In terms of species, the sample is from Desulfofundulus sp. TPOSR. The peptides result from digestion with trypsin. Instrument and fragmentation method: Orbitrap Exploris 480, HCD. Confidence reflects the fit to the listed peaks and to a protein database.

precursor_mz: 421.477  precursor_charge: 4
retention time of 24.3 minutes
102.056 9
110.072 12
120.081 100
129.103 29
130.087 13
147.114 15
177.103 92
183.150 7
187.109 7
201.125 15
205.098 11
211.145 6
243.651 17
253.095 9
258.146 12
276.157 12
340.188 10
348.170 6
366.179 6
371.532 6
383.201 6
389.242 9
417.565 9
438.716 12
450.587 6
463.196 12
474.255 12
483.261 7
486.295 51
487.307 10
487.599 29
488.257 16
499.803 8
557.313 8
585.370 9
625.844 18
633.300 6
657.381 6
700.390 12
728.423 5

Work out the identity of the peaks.
147.114 is y1 +K, 276.157 is y2 +E, 389.242 is y3 +L, 486.295 is y4 +P, 243.651 is y4^2, 585.370 is y5 +V, 700.390 is y6 +D, 499.803 is y9^2 +LGK, 557.313 is y10^2 +D, 625.844 is y11^2 +H, 417.565 is y11^3, 450.587 is y12^3 +V, 205.098 is b2 +GF, 129.103 is y1-H2O, 130.087 is y1-NH3, 258.146 is y2-H2O, 177.103 is a2, 183.150 is PL-CO internal, 211.145 is PL internal, 253.095 is HD internal, 340.188 is PLE internal, 348.170 is EVH-H2O internal, 366.179 is EVH internal, 102.056 is imm(E), 110.072 is imm(H), 120.081 is imm(F)

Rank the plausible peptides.
GFEVHDLGKDVPLEK [99%]